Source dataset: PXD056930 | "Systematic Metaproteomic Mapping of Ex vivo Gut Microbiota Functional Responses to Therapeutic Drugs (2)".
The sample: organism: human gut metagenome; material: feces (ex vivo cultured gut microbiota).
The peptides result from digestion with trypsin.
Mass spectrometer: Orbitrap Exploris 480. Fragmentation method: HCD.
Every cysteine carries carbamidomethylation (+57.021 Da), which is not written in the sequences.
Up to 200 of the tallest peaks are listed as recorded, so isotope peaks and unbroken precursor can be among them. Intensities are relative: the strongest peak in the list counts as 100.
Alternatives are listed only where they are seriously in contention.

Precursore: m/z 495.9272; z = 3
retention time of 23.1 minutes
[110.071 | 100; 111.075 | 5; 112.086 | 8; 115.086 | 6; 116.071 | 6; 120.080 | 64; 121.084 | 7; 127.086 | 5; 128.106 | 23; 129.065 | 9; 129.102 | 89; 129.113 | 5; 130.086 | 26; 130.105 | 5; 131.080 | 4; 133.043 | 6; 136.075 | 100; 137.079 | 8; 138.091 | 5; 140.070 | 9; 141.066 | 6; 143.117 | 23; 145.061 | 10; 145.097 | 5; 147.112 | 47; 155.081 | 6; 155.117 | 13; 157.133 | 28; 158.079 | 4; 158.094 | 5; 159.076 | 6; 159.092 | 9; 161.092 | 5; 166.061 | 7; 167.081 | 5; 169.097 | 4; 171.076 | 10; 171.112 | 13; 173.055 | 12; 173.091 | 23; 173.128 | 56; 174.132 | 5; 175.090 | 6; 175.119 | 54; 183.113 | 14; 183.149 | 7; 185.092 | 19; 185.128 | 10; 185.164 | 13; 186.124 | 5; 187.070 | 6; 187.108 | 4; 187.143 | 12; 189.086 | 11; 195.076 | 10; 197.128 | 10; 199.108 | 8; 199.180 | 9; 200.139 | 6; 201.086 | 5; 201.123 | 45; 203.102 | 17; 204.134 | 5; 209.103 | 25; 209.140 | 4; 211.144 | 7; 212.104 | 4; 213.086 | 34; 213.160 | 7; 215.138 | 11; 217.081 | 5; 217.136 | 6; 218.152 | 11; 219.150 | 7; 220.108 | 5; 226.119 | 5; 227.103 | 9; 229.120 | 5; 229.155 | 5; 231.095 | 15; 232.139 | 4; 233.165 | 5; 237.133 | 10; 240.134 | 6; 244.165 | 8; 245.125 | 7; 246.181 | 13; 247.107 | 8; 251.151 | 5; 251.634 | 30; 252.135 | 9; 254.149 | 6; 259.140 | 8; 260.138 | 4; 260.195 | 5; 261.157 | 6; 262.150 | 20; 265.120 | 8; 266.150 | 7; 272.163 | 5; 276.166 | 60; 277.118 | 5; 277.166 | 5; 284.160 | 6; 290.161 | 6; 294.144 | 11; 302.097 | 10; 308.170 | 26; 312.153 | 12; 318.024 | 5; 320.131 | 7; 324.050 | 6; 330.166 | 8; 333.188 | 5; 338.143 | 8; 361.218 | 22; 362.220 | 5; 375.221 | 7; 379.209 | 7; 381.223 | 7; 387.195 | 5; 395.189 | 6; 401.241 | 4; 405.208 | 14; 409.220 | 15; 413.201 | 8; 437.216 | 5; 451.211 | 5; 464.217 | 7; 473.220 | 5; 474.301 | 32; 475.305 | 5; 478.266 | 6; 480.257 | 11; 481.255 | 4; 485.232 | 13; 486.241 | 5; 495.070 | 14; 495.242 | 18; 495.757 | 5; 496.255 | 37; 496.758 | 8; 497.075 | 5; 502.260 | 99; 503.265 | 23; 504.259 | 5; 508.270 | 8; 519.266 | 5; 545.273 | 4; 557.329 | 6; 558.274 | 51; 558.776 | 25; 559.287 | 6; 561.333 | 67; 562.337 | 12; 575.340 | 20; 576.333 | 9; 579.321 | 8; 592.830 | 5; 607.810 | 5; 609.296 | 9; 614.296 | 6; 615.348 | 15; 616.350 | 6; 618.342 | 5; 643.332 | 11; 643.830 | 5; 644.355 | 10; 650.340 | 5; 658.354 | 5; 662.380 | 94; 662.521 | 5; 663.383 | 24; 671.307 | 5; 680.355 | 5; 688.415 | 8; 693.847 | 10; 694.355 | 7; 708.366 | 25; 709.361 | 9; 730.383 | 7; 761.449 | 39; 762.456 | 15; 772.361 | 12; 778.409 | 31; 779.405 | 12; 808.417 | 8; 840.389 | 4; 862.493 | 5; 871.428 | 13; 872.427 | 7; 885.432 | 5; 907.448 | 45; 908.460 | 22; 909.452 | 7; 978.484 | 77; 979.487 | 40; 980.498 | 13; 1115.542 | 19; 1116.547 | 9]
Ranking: {"VTAVHAEYLPETR": "99%"}
Mods: none
Elemental formula: C66H104N18O21
Theoretical neutral mass: 1484.7623 Da
Error: -1.7 ppm
Explained intensity: 48%
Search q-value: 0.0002
Fragment matches:
175.119 y1
276.166 y2
405.208 y3
502.260 y4
251.634 y4++
615.348 y5
778.409 y6
907.448 y7
978.484 y8
1115.542 y9
558.274 y9++
607.810 y10++
643.332 y11++
693.847 y12++
201.123 b2
272.163 b3
579.321 b6
708.366 b7
871.428 b8
158.094 y1-NH3
259.140 y2-NH3
387.195 y3-H2O
485.232 y4-NH3
183.113 b2-H2O
254.149 b3-H2O
173.128 a2
244.165 a3
143.117 internal AV-CO
145.097 internal TA-CO
155.081 internal TA-H2O
171.112 internal AV
173.091 internal TA
183.149 internal LP-CO
199.108 internal PE-CO
201.086 internal AE
203.102 internal ET-CO
209.103 internal HA
209.140 internal VH-CO
211.144 internal LP
213.086 internal ET-H2O
227.103 internal PE
231.095 internal ET
237.133 internal VH
308.170 internal AVH
338.143 internal HAE
379.209 internal AVHA
409.220 internal TAVH
437.216 internal VHAE
110.071 immonium H
112.086 immonium R-NH3
129.113 immonium R
136.075 immonium Y
111.075 immonium H iso1
137.079 immonium Y iso1
174.132 a2 iso1
252.135 y4++ iso1
277.166 y2 iso1
503.265 y4 iso1
558.776 y9++ iso1
616.350 y5 iso1
643.830 y11++ iso1
779.405 y6 iso1
872.427 b8 iso1
979.487 y8 iso1
980.498 y8 iso2
1116.547 y9 iso1